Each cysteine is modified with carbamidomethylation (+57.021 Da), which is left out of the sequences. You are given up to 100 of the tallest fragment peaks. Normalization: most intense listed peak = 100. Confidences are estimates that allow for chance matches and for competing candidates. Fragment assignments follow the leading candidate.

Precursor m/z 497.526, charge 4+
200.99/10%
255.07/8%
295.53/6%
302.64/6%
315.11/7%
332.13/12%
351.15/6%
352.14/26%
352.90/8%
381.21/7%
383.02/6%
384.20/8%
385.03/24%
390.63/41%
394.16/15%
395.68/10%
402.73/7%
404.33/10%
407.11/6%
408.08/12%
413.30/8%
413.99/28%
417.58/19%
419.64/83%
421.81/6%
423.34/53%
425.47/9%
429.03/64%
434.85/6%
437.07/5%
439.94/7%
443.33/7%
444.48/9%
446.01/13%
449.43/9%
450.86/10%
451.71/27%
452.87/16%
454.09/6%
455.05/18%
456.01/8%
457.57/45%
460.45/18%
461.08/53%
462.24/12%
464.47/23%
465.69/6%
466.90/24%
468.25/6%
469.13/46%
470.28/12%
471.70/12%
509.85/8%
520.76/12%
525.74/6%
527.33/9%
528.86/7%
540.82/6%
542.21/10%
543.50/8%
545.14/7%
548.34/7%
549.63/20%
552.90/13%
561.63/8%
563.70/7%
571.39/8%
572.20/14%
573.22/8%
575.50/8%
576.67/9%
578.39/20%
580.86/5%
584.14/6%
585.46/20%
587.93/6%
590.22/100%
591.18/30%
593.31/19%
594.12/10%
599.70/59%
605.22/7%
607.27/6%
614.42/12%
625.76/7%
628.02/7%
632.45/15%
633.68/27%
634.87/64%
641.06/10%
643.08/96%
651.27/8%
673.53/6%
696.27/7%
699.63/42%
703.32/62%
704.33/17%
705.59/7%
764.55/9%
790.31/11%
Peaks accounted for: 332.13 -> y3, 461.08 -> y4, 590.22 -> y5, 703.32 -> y6, 790.31 -> y7, 651.27 -> y12^2, 464.47 -> b8^2, 599.70 -> b11^2, 643.08 -> b12^2, 429.03 -> b12^3, 699.63 -> b13^2, 200.99 -> a2, 572.20 -> b5 or y5-18, 462.24 -> y4 13C, 591.18 -> y5 13C, 704.33 -> y6 13C
First choice: DLKSKNKIGNVSIEEGQK
Confidence: 0.99
PTMs: none
Elemental formula: C84H147N25O30
Matched intensity: 35%
Cleavages seen: 7 of 17
From protein: Dihydroxyacetone kinase 1 (dak1, O13902)
Protein positions: 356-373
Taxon: Schizosaccharomyces pombe
Neutral mass: 1986.075 Da
Order not shown by the fragments: D1-N6, K7-I8, G9-V11, G16-K18

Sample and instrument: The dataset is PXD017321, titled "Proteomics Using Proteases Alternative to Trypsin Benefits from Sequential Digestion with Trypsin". Source species: Schizosaccharomyces pombe OY26. Sample conditions: strain: oy26; material: whole cell lysate; extract: in-gel digest with AspN. Proteins were digested with Asp-N. MS instrument: LTQ Orbitrap Elite | fragmentation: CID. Fragment masses are of low resolution, good to about 0.5 m/z.